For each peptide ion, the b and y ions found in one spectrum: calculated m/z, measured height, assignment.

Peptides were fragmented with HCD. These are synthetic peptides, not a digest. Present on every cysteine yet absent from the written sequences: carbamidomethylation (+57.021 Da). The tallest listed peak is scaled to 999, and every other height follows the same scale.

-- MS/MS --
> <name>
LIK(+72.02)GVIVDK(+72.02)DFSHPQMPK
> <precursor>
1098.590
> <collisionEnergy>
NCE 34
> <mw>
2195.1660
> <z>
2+
|M/Z|norm. int.|label|
|:---|:---|:---|
|147.113|116|y1|
|227.175|113|b2|
|244.166|337|y2|
|375.206|156|y3|
|427.292|354|b3|
|484.313|312|b4|
|503.265|43|y4|
|583.381|368|b5|
|600.317|999|y5|
|696.465|64|b6|
|737.376|139|y6|
|824.408|98|y7|
|971.477|226|y8|
|1086.504|149|y9|
|1286.620|286|y10|
|1401.647|503|y11|
|1500.715|520|y12|
|1613.799|466|y13|
|1712.868|40|y14|
|1769.889|241|y15|
|1953.015|37|b16|

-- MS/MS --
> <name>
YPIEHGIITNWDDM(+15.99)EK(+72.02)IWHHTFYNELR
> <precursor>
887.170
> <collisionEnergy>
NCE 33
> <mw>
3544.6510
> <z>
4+
|M/Z|norm. int.|label|
|:---|:---|:---|
|175.119|476|y1|
|261.123|108|b2|
|288.203|480|y2|
|417.246|53|y3|
|462.253|77|b8 2+|
|503.250|71|b4|
|531.289|55|y4|
|540.267|112|y8 2+|
|569.798|79|b10 2+|
|608.797|176|y9 2+|
|662.838|23|b11 2+|
|694.352|162|y5|
|697.330|25|b6|
|701.836|229|y10 2+|
|702.995|29|y15 3+|
|758.378|123|y11 2+|
|777.865|36|b13 2+|
|803.364|22|y17 3+|
|841.420|316|y6|
|858.436|324|y12 2+|
|902.420|62|b21 3+|
|922.958|216|y13 2+|
|923.499|433|b8|
|942.468|513|y7|
|969.457|28|y22 3+|
|996.475|151|y14 2+|
|1024.546|141|b9|
|1053.989|213|y15 2+|
|1079.527|999|y8|
|1111.502|348|y16 2+|
|1138.589|499|b10|
|1204.542|116|y17 2+|
|1216.586|476|y9|
|1261.563|110|y18 2+|
|1312.087|34|y19 2+|
|1324.668|41|b11|
|1402.665|351|y10|
|1515.749|78|y11|

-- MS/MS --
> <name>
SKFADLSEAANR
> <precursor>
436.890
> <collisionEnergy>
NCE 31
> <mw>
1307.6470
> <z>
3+
|M/Z|norm. int.|label|
|:---|:---|:---|
|175.119|999|y1|
|180.603|10|y3 2+|
|216.134|144|b2|
|289.162|121|y2|
|360.199|488|y3|
|363.203|44|b3|
|431.236|530|y4|
|434.240|109|b4|
|547.267|102|y10 2+|
|549.267|227|b5|
|560.279|266|y5|
|647.311|260|y6|
|662.351|97|b6|
|749.383|100|b7|
|875.422|37|y8|
|878.425|52|b8|
|949.463|13|b9|

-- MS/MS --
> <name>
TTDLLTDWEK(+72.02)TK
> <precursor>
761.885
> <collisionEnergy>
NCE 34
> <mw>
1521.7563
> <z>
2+
|M/Z|norm. int.|label|
|:---|:---|:---|
|147.113|214|y1|
|203.103|212|b2|
|248.160|115|y2|
|318.130|799|b3|
|431.214|239|b4|
|448.277|362|y3|
|544.298|47|b5|
|577.319|173|y4|
|645.345|24|b6|
|763.398|372|y5|
|979.473|999|y7|
|1092.557|534|y8|
|1205.641|150|y9|
|1320.668|280|y10|

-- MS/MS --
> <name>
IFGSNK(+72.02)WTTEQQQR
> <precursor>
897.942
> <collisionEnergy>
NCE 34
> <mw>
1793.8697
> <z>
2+
|M/Z|norm. int.|label|
|:---|:---|:---|
|175.119|206|y1|
|261.160|139|b2|
|303.178|104|y2|
|318.181|89|b3|
|405.213|30|b4|
|431.236|107|y3|
|519.256|45|b5|
|559.295|269|y4|
|688.337|202|y5|
|719.372|68|b6|
|789.385|393|y6|
|890.433|928|y7|
|1076.512|999|y8|
|1276.628|208|y9|
|1390.671|111|y10|
|1477.703|49|y11|
|1534.724|206|y12|

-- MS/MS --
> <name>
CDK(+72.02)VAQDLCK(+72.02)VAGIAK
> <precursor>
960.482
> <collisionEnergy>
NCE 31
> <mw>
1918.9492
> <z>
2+
|M/Z|norm. int.|label|
|:---|:---|:---|
|147.113|380|y1|
|218.150|515|y2|
|331.234|44|y3|
|388.255|527|y4|
|459.293|999|y5|
|558.361|360|y6|
|575.249|23|b4|
|637.842|250|y11 2+|
|646.286|86|b5|
|673.361|16|y12 2+|
|722.895|26|y13 2+|
|731.339|18|b11 2+|
|758.477|113|y7|
|774.345|122|b6|
|822.953|43|y14 2+|
|889.372|223|b7|
|1002.456|12|b8|
|1146.619|30|y10|
|1345.714|22|y12|
|1461.671|37|b11|
|1702.814|17|b14|

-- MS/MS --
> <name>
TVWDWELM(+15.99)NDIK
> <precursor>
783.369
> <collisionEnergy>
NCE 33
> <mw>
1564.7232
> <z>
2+
|M/Z|norm. int.|label|
|:---|:---|:---|
|147.113|328|y1|
|201.123|742|b2|
|260.197|426|y2|
|375.224|146|y3|
|387.203|58|b3|
|489.267|395|y4|
|502.230|179|b4|
|532.758|80|y8 2+|
|636.302|492|y5|
|749.386|801|y6|
|878.429|813|y7|
|930.436|37|b7|
|1064.508|999|y8|
|1179.535|834|y9|
|1365.614|721|y10|